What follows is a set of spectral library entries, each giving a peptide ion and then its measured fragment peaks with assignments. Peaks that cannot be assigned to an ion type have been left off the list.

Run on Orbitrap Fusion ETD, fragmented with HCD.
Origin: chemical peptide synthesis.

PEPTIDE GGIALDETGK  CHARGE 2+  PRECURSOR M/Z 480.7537
102.055 = 2.4% = imm E
129.102 = 11.2% = y1-H2O
130.086 = 2.9% = y1-NH3
141.065 = 1.6% = int TG-H2O
143.117 = 5.6% = int GI-CO
147.112 = 7.6% = y1
157.133 = 11.4% = int IA-CO
159.076 = 1.4% = int TG
171.112 = 3.5% = int GI
185.128 = 8.1% = int IA
186.122 = 1.2% = y2-H2O
200.139 = 6.6% = a3
201.123 = 3.0% = int LD-CO
204.134 = 8.2% = y2
228.134 = 30.9% = b3
229.116 = 1.1% = int LD
242.149 = 1.4% = int GIA
245.076 = 1.2% = int DE
271.176 = 5.4% = a4
299.171 = 15.3% = b4
305.181 = 14.8% = y3
416.214 = 4.5% = y4-H2O
423.732 = 1.3% = y8^2
434.222 = 9.0% = y4
471.747 = 4.2% = prec-H2O^2
531.240 = 1.3% = y5-H2O
549.250 = 33.5% = y5
662.335 = 54.6% = y6
715.361 = 3.5% = y7-H2O
733.371 = 100.0% = y7
846.449 = 3.0% = y8
Posterior probability: 0.99

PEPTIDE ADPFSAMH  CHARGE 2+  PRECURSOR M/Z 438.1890
104.052 = 1.2% = imm M
110.071 = 27.1% = imm H
120.081 = 19.8% = imm F
156.076 = 54.3% = y1
159.076 = 16.6% = a2
187.071 = 14.6% = b2
207.113 = 3.1% = int FS-CO
217.133 = 32.6% = int PF-CO
235.110 = 1.5% = int FS
245.128 = 12.7% = int PF
269.106 = 1.4% = y2-H2O
284.125 = 1.2% = b3
287.117 = 13.4% = y2
288.132 = 1.4% = int FSA-H2O
306.145 = 3.2% = int FSA
332.160 = 4.7% = int PFS
336.152 = 11.2% = y6-H2O^2
345.156 = 100.0% = y6^2
358.154 = 6.7% = y3
402.668 = 1.1% = y7^2
403.196 = 11.4% = int PFSA
445.185 = 46.9% = y4
534.234 = 6.9% = int PFSAM
574.246 = 5.1% = y5-H2O
592.253 = 44.9% = y5
671.291 = 1.5% = y6-H2O
689.304 = 23.1% = y6
Posterior probability: 0.99

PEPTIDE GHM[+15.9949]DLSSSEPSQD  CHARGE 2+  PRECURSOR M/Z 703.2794
101.071 = 6.3% = imm Q
102.055 = 1.8% = imm E
185.091 = 7.1% = int PS
195.087 = 5.8% = b2
216.097 = 8.7% = int SQ
244.092 = 20.8% = y2-H2O
245.076 = 17.8% = y2-NH3
262.103 = 26.9% = y2
295.140 = 18.2% = int PSQ-H2O
313.150 = 22.8% = int PSQ
332.109 = 3.2% = y3-NH3
342.123 = 2.8% = b3
349.134 = 13.1% = y3
428.176 = 12.8% = y4-H2O
429.161 = 18.0% = y4-NH3
446.187 = 100.0% = y4
457.149 = 8.2% = b4
506.230 = 6.4% = b5-CH4SO
529.215 = 2.7% = b10^2
542.239 = 5.0% = a5
570.232 = 21.2% = b5
575.235 = 2.5% = y5
593.265 = 2.2% = b6-CH4SO
639.255 = 6.2% = b6-H2O
657.268 = 11.2% = b6
680.306 = 2.1% = b7-CH4SO
726.283 = 6.7% = b7-H2O
744.296 = 8.8% = b7
767.333 = 1.7% = b8-CH4SO
813.325 = 9.0% = b8-H2O
831.328 = 7.3% = b8
896.375 = 21.2% = b9-CH4SO
932.376 = 7.7% = y9-NH3
942.361 = 38.5% = b9-H2O
960.369 = 70.4% = b9
1080.455 = 2.1% = b11-CH4SO
1126.451 = 5.2% = b11-H2O
1144.448 = 7.1% = b11
Posterior probability: 0.99